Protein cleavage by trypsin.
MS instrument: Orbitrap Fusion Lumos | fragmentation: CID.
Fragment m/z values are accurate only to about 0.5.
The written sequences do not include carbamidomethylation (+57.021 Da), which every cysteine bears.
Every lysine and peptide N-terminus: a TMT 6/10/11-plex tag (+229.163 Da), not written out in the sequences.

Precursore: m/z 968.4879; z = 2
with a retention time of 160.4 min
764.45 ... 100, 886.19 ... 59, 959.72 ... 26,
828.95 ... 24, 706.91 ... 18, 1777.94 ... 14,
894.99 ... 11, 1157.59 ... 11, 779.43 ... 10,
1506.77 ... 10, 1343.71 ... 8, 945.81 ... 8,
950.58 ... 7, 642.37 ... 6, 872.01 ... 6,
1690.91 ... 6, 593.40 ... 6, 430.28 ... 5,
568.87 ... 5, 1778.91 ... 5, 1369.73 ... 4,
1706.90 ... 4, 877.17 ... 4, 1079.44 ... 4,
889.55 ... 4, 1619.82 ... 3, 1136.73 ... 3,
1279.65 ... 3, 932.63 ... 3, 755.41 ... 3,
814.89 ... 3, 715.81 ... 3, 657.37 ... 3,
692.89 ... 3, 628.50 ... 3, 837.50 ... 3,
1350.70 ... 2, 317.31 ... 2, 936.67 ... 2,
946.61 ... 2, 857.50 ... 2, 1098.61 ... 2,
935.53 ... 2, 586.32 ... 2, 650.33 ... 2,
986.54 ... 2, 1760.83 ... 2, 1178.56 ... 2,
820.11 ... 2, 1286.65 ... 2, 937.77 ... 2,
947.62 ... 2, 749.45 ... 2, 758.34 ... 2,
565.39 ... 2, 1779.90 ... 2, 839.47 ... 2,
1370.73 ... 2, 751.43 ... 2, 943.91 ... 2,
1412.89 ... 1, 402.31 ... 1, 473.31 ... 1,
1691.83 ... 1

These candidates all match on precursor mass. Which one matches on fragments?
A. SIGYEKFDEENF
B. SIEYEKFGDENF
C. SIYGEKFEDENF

C fits best.

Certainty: 99%
Interpreted peaks: 317.31 is b1+, 402.31 is a2+, 430.28 is b2+, 565.39 is a3+, 568.87 is b6++, 593.40 is b3+, 642.37 is b7++, 650.33 is b4+, 706.91 is b8++, 764.45 is b9++, 779.43 is b5+, 828.95 is b10++, 886.19 is b11++, 959.72 is precursor-H2O++, 1136.73 is b6+, 1157.59 is y7+, 1286.65 is y8+, 1343.71 is y9+, 1412.89 is b8+, 1506.77 is y10+, 1619.82 is y11+